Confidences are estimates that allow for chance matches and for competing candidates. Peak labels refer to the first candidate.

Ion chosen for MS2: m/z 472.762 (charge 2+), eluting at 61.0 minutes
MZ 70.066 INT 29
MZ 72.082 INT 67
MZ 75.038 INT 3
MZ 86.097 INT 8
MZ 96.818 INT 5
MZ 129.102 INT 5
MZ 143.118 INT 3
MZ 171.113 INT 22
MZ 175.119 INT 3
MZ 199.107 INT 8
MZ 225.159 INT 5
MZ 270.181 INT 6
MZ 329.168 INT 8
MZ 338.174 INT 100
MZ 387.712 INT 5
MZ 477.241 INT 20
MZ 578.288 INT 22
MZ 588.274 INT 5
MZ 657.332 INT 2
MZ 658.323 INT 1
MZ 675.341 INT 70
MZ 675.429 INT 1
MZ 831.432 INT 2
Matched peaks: 338.174 y7++, 675.341 y7, 72.082 imm(V), 70.066 imm(P), 171.113 b2, 578.288 y6, 477.241 y5, 86.097 imm(L/I), 329.168 y7-H2O++, 199.107 internal PT, 270.181 b3, 387.712 y8++, 143.118 a2, 175.119 y1, 657.332 y7-H2O, 831.432 y9
Assignment: LGVPTGSASR (high)
Modified residues: none; Molecular formula: C39H69N13O14; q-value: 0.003; Specificity: one end was not made by the enzyme

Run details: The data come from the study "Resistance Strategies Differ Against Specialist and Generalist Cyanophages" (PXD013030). Conditions of this sample: organism: Synechococcus; treatment: cyanophage infection. Digestion: trypsin. Spectra were acquired by HCD fragmentation; the instrument was Q Exactive.